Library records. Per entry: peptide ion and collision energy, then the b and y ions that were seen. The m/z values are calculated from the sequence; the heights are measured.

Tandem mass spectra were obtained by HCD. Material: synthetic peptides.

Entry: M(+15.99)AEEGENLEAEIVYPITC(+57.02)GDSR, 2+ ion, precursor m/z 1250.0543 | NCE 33
```
175.119   12.5 y1
219.080   35.4 b2
262.151   100.0 y2
348.122   35.6 b3
434.199   8.2 y4
477.165   16.4 b4
663.229   12.0 b6
777.272   5.9 b7
890.356   11.5 b8
1019.399   6.6 b9
```

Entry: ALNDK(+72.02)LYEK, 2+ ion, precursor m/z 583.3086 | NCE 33
```
147.113   58.3 y1
185.128   32.2 b2
276.155   16.3 y2
299.171   6.7 b3
439.219   46.2 y3
552.303   21.3 y4
752.419   26.2 y5
867.446   25.8 y6
981.489   100.0 y7
1019.504   5.3 b8
```

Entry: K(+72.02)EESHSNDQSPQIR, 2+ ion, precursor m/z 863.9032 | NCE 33
```
175.119   32.4 y1
330.166   26.0 b2
459.209   22.4 b3
513.314   43.6 y4
546.241   6.8 b4
591.286   26.3 y10++
600.346   20.7 y5
634.803   15.6 y11++
683.299   19.5 b5
699.324   16.2 y12++
728.405   42.9 y6
763.845   9.2 y13++
843.432   18.1 y7
957.475   25.4 y8
999.401   29.7 b8
1044.507   100.0 y9
1181.566   29.6 y10
1214.492   10.2 b10
1268.598   19.6 y11
1397.640   16.1 y12
```

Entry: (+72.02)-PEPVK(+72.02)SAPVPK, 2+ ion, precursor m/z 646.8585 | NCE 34
```
147.113   9.2 y1
170.081   58.6 b1
244.166   100.0 y2
299.124   11.3 b2
343.234   2.0 y3
396.177   7.3 b3
399.740   2.7 y7++
440.287   25.5 y4
449.274   3.5 y8++
495.245   3.5 b4
497.800   57.4 y9++
511.324   9.4 y5
598.356   30.1 y6
695.361   2.9 b5
782.393   0.9 b6
798.472   42.3 y7
897.540   13.6 y8
994.593   59.9 y9
1123.636   7.9 y10
```

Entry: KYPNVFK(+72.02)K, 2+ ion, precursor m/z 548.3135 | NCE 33
```
147.113   12.8 y1
292.166   15.2 b2
347.229   23.7 y2
402.734   18.2 y6++
475.261   3.2 b7++
494.297   17.5 y3
593.366   9.0 y4
707.409   11.1 y5
804.461   100.0 y6
967.525   14.1 y7
```

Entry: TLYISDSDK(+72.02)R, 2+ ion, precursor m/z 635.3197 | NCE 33
```
175.119   14.4 y1
215.139   47.0 b2
375.235   39.2 y2
378.202   21.8 b3
490.262   2.2 y3
577.294   22.0 y4
692.321   16.2 y5
779.353   100.0 y6
892.437   52.4 y7
1055.500   72.0 y8
```

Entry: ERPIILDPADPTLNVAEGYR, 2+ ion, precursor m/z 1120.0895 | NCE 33
```
175.119   7.0 y1
286.151   5.2 b2
395.204   10.2 y3
722.456   2.2 b6
837.483   75.5 b7
1055.568   7.3 y19++
1119.579   97.6 y10
1120.600   100.0 b10
1402.696   56.4 y13
1517.723   3.9 y14
1844.975   3.1 b17
1954.028   3.7 y18
```

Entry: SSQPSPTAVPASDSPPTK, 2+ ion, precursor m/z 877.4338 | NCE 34
```
147.113   1.8 y1
175.071   2.9 b2
303.130   5.1 b3
345.213   3.7 y3
400.183   1.6 b4
442.266   30.9 y4
450.227   1.4 y9++
487.215   1.5 b5
529.298   20.4 y5
535.280   3.0 y11++
634.330   5.6 y13++
644.325   2.3 y6
726.372   2.2 y15++
731.357   4.3 y7
802.394   2.7 y8
855.421   1.5 b9
899.447   100.0 y9
998.515   13.1 y10
1069.552   10.8 y11
1170.600   5.0 y12
1267.653   27.2 y13
1354.685   5.0 y14
1451.738   18.7 y15
```

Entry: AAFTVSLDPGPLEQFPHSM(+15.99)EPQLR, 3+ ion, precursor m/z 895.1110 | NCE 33
```
143.081   4.9 b2
175.119   15.0 y1
288.203   2.9 y2
290.150   8.3 b3
391.198   14.8 b4
490.266   3.9 b5
513.314   24.4 y4
555.772   4.8 y9++
577.298   4.4 b6
642.357   4.0 y5
693.335   2.8 y11++
789.392   4.9 y6
805.409   2.1 b8
862.925   15.2 y14++
876.424   11.6 y7
891.436   10.2 y15++
939.962   100.0 y16++
997.475   7.2 y17++
1013.483   5.8 y8
1054.017   2.1 y18++
1097.533   9.3 y19++
1110.536   44.7 y9
1257.604   13.9 y10
1385.663   10.4 y11
1514.706   5.3 y12
1781.864   2.5 y15
```

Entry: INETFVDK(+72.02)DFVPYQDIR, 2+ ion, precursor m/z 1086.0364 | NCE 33
```
175.119   10.8 y1
228.134   12.5 b2
288.203   39.3 y2
357.177   9.2 b3
403.230   6.1 y3
458.225   3.6 b4
531.289   3.4 y4
605.293   3.1 b5
694.352   2.9 y5
704.361   2.4 b6
791.405   100.0 y6
819.388   1.4 b7
890.473   15.4 y7
1037.542   21.1 y8
1134.531   1.6 b9
1152.568   19.2 y9
1281.600   0.9 b10
1352.684   15.5 y10
1467.711   26.1 y11
1566.780   14.5 y12
1713.848   7.2 y13
1814.896   2.0 y14
```

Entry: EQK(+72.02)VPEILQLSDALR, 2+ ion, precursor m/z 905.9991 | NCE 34
```
175.119   18.7 y1
258.108   4.4 b2
288.203   1.3 y2
359.240   9.9 y3
458.225   22.5 b3
458.267   1.5 y8++
557.293   2.7 b4
561.299   2.5 y5
627.856   2.6 y11++
674.383   2.6 y6
802.442   4.0 y7
915.526   7.6 y8
1028.610   5.9 y9
1157.652   2.9 y10
1254.705   100.0 y11
1353.774   7.8 y12
1553.890   2.0 y13
```